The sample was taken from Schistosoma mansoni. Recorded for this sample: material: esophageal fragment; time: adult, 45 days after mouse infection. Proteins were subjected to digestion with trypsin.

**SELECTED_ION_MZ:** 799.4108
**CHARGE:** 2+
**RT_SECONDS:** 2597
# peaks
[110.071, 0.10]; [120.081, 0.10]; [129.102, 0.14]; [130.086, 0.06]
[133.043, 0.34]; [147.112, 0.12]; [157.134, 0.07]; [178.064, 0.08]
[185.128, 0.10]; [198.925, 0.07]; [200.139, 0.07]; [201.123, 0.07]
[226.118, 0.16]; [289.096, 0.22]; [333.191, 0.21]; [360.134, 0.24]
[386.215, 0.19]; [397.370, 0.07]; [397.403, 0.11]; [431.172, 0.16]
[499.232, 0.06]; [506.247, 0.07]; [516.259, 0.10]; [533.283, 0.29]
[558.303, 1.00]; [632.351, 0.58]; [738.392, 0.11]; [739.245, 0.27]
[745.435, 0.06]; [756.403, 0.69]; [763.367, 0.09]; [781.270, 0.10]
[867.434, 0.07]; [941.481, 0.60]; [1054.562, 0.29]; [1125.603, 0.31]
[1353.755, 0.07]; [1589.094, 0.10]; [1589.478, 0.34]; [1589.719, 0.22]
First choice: IAC(+57.02)QALGQPTPQWK
P(correct): 0.99
Chemical formula: C71H112N20O20S; Calculated mass: 1596.8082 Da; Mass error: -0.8 ppm; Cleavages seen: 8 of 13; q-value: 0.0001; Protein match: Ig-like domain-containing protein (A0A3Q0KRS0); Residues: 835-848; Residues the ladder does not order: I1-A2, C3-Q4, G7-Q8, P9-T10, P11-Q12
Assignments: {"y1": 147.112, "y2": 333.191, "y4": 558.303, "y6": 756.403, "y8": 941.481, "y9": 1054.562, "y10": 1125.603, "b2": 185.128, "y1-H2O": 129.102, "y1-NH3": 130.086, "y6-H2O": 738.392, "y7-NH3": 867.434, "a2": 157.134, "internal QP": 226.118, "internal C(+57.02)Q": 289.096, "internal AC(+57.02)Q": 360.134, "internal AC(+57.02)QA": 431.172, "Imm-C(cam)": 133.043}